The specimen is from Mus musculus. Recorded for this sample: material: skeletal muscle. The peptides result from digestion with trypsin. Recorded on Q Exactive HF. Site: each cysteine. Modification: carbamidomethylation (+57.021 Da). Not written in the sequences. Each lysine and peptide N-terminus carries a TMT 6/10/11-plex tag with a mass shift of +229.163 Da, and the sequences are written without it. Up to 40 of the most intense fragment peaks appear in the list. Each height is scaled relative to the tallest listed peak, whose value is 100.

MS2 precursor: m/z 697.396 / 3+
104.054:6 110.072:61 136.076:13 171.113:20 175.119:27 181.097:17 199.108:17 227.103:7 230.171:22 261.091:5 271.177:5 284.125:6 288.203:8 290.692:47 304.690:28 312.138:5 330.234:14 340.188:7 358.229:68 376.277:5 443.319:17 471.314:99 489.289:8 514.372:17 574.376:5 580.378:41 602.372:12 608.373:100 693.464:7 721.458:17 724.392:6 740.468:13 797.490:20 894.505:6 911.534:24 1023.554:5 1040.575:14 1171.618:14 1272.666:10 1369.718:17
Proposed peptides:
1) QLHIPTMENGPELILR 0.99
Chemical formula: C90[13C]4H157N24[15N]O26S | Intensity explained: 88% | Observed mass: 2089.166 Da
Peak identities:
104.054 → imm. M
110.072 → imm. H
171.113 → int. PT-28
175.119 → y1
181.097 → int. PT-18
199.108 → int. PT
227.103 → int. PE
230.171 → cleaved tag
261.091 → int. ME
271.177 → y2-17
284.125 → int. GPE
288.203 → y2
304.690 → b3^2
330.234 → a1
340.188 → int. PEL
358.229 → b1
443.319 → a2
471.314 → b2
514.372 → y4
580.378 → a3
608.373 → b3
693.464 → a4
721.458 → b4
740.468 → y6
797.490 → y7
894.505 → y8-17
911.534 → y8
1023.554 → y9-17
1040.575 → y9
1171.618 → y10
1272.666 → y11
1369.718 → y12